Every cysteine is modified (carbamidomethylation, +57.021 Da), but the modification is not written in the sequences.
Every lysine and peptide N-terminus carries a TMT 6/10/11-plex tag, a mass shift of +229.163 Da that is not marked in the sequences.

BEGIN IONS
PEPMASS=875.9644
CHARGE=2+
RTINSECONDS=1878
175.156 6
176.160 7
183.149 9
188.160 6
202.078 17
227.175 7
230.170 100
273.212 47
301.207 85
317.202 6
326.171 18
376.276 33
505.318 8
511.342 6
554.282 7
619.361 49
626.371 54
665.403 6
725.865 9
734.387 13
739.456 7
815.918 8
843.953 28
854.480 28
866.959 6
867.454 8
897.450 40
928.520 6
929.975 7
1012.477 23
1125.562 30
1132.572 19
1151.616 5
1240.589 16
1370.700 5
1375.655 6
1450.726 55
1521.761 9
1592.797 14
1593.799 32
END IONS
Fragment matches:
230.170  whole tag
273.212  a1
301.207  b1
326.171  internal PLD
376.276  y1
505.318  y2
511.342  b3
554.282  y7-18^2
619.361  y3
626.371  b4
725.865  y10^2
734.387  y4
739.456  b5
854.480  b6
866.959  precursor-18^2
867.454  precursor-17^2
897.450  y5
1012.477  y6
1125.562  y7
1132.572  b8
1240.589  y8
1375.655  b10
1450.726  y10
Match: APLDIDYDNEK (prob. 0.99)
Mods: only the fixed ones
Precursor error: -2.8 ppm
Share of listed intensity explained: 79%
Backbone bonds with an ion: 9 of 10
Precursor neutral mass: 1749.914 Da

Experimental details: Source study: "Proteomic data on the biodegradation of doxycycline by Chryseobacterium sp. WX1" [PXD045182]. Biological source: Chryseobacterium sp. P567. Recorded for this sample: strain: WX1; material: cells; time: 24 h; medium: doxycycline degradation medium. The peptides come from proteins digested with trypsin. The spectra come from Orbitrap Exploris 480, and fragmentation was by HCD.